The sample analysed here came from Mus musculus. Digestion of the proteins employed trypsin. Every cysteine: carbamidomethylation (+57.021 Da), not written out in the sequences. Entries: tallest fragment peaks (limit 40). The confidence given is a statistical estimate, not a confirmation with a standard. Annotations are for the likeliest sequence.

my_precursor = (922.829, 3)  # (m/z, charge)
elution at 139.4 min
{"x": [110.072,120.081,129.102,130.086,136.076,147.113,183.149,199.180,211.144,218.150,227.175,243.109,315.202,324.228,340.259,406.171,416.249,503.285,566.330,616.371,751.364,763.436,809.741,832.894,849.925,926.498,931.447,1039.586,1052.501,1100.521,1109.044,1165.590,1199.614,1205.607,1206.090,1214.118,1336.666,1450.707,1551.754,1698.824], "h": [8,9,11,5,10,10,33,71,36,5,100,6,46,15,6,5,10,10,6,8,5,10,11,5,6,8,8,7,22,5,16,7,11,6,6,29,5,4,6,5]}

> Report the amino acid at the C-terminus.
Lysine, written K.

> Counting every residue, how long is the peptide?
A total of 23 residues.

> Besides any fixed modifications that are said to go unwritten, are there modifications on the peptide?
No, nothing to report.

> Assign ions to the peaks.
y1 +K = 147.113 | y2 +A = 218.150 | y3 +P = 315.202 | y4 +T = 416.249 | y5 +S = 503.285 | y6 +L = 616.371 | y7 +F = 763.436 | y8 +Y = 926.498 | y9 +L = 1039.586 | y10 +C = 1199.614 | y11 +H = 1336.666 | y12 +N = 1450.707 | y13 +T = 1551.754 | y14 +F = 1698.824 | y14++ = 849.925 | y15++ +Y = 931.447 | y17++ +NQ = 1052.501 | y18++ +I = 1109.044 | y19++ +L = 1165.590 | y20++ +P = 1214.118 | y20+++ = 809.741 | b2 +IL = 227.175 | b3 +L = 340.259 | y1-H2O = 129.102 | y1-NH3 = 130.086 | y18-NH3++ = 1100.521 | y20-NH3++ = 1205.607 | a2 = 199.180 | int(LP-CO) = 183.149 | int(LP) = 211.144 | int(NQ) = 243.109 | int(LLP) = 324.228 | int(NQY) = 406.171 | int(PLINQ) = 566.330 | imm(H) = 110.072 | imm(F) = 120.081 | imm(Y) = 136.076

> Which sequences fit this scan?
ILLPLINQYFTNHCLYFLSTPAK (secure)